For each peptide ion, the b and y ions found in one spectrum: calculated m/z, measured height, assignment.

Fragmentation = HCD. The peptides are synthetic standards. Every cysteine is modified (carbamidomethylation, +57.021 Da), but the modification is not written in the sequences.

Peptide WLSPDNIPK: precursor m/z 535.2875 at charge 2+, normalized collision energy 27
147.113,2 <y_1+>
244.166,17 <y_2+>
300.171,28 <b_2+>
342.190,2 <y_6++>
357.250,2 <y_3+>
385.706,4 <y_7++>
387.203,10 <b_3+>
471.293,4 <y_4+>
586.320,2 <y_5+>
683.372,33 <y_6+>
770.404,100 <y_7+>
826.409,3 <b_7+>
883.488,20 <y_8+>

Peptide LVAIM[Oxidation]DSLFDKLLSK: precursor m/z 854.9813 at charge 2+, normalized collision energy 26
147.113,8 <y_1+>
213.160,24 <b_2+>
234.145,27 <y_2+>
284.197,40 <b_3+>
347.229,12 <y_3+>
397.281,10 <b_4+>
460.313,7 <y_4+>
544.316,5 <b_5+>
588.408,12 <y_5+>
656.844,14 <y_11++>
659.343,7 <b_6+>
703.435,7 <y_6+>
713.387,34 <y_12++>
746.375,4 <b_7+>
748.905,100 <y_13++>
781.929,2 <b_14++>
798.439,12 <y_14++>
850.503,13 <y_7+>
859.459,4 <b_8+>
963.587,7 <y_8+>
1006.528,2 <b_9+>
1050.619,16 <y_9+>
1121.555,6 <b_10+>
1165.646,23 <y_10+>
1249.650,7 <b_11+>
1312.682,33 <y_11+>
1362.734,10 <b_12+>
1425.766,7 <y_12+>
1475.818,12 <b_13+>
1496.803,12 <y_13+>
1562.850,3 <b_14+>

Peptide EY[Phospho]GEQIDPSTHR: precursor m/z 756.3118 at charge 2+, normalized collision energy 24
175.119,5 <y_1+>
312.178,4 <y_2+>
373.080,5 <b_2+>
559.144,5 <b_4+>
570.276,10 <y_10++>
597.310,100 <y_5+>
687.202,9 <b_5+>
691.790,3 <y_11++>
712.337,49 <y_6+>
800.286,14 <b_6+>
825.421,14 <y_7+>
915.313,21 <b_7+>
953.480,14 <y_8+>
1139.544,8 <y_10+>

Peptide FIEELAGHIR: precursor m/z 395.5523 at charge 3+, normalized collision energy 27
175.119,19 <y_1+>
213.135,9 <y_3++>
241.645,13 <y_4++>
261.160,17 <b_2+>
277.164,22 <y_5++>
288.203,18 <y_2+>
333.706,28 <y_6++>
398.227,10 <y_7++>
425.262,17 <y_3+>
462.749,27 <y_8++>
482.283,85 <y_4+>
519.291,15 <y_9++>
553.320,100 <y_5+>
632.329,1 <b_5+>
666.405,59 <y_6+>
795.447,27 <y_7+>
924.490,10 <y_8+>